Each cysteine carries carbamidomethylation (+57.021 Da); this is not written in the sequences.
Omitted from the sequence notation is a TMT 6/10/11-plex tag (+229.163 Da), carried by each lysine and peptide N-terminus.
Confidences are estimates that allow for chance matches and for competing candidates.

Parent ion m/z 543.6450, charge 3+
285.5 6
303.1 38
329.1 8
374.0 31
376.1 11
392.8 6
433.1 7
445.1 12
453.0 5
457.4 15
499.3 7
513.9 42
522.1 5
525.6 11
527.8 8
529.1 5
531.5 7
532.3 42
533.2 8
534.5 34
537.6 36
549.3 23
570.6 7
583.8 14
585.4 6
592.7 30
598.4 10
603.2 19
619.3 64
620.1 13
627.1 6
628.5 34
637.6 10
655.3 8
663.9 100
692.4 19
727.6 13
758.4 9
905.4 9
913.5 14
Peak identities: y3+ at 303.1, y4+ at 374.0, y5+ at 445.1, y6+ at 532.3, y7+ at 603.2, b4+ at 598.4, b5+ at 655.3, b7+ at 913.5, b7++ at 457.4, b8++ at 513.9, b9++ at 549.3, b10++ at 592.7, b11++ at 628.5, b12++ at 663.9, b13++ at 692.4, b10-H2O++ at 583.8, b11-H2O++ at 619.3, prec-H2O+++ at 537.6, y6+ M+1 at 533.2
Matches: {"AALLGEELASAAGAR": "99%"}
Mods: only the fixed ones; Chemical formula: C67[13C]4H122N19[15N]O23; Precursor error: +2.2 ppm; Explained intensity: 74%; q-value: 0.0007; Source protein: Calcium-binding and coiled-coil domain-containing protein 1 (Calcoco1, Q8CGU1); Location: 359-373; Taxon: Mus musculus

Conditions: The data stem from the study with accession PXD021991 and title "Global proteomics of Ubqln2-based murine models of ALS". Organisms in this study: Homo sapiens and Mus musculus. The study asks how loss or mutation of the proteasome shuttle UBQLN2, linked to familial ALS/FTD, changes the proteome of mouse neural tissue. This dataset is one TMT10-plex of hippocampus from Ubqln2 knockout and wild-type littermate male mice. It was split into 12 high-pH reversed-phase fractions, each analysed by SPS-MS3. Peptides were produced with trypsin as the protease. Spectra were acquired by CID fragmentation. Fragment tolerance: 0.5 m/z.